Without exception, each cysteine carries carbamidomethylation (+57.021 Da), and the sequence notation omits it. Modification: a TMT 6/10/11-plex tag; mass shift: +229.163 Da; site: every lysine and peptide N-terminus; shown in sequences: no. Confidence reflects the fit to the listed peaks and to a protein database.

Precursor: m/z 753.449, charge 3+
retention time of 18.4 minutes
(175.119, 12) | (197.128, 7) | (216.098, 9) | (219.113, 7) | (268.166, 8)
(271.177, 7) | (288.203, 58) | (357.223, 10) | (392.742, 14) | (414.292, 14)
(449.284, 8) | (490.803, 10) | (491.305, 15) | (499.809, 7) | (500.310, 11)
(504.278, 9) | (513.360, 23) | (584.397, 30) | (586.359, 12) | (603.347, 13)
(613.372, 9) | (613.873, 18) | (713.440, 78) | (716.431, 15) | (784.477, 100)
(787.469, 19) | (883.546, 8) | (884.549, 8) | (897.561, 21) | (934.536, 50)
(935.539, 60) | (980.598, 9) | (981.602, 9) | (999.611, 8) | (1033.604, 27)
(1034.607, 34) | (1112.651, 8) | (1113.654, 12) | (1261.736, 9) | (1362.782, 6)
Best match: LAVAEALTNLVFALVTDLR 99%
PTMs: only the fixed ones
Chemical formula: C101[13C]4H177N24[15N]O29
Theoretical neutral mass: 2257.3249 Da
Matched intensity: 69%
Source protein: Phosphoribosylformylglycinamidine synthase (PFAS, O15067)
Position in protein: 742-760
Fragment matches: {"b6": 784.477, "b5": 713.440, "y2": 288.203, "y8": 934.536, "y9 13C": 1034.607, "b4": 584.397, "y9": 1033.604, "b3": 513.360, "b7": 897.561, "y7": 787.469, "y6": 716.431, "b2": 414.292, "y5": 603.347, "y1": 175.119, "int. TN": 216.098, "b8-H2O 13C": 981.602, "b8-H2O": 980.598, "y4": 504.278, "b9": 1112.651, "y2-NH3": 271.177, "int. FA": 219.113}

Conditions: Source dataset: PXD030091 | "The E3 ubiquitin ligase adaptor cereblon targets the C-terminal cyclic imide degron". Species in the dataset: Homo sapiens and Bos taurus. The study maps C-terminal cyclic imide post-translational modifications in proteins and tests whether the E3 ligase adaptor cereblon recognises them as degrons. Proteomes of tissues (red blood cells, bovine lens) and human cell lines were profiled by TMT-labelled quantitative proteomics to see how cereblon regulates these modifications globally. Sample details: strain: HEK293T; material: cells. The proteins had been digested by trypsin. Instrument and fragmentation method: Orbitrap Fusion Lumos, HCD.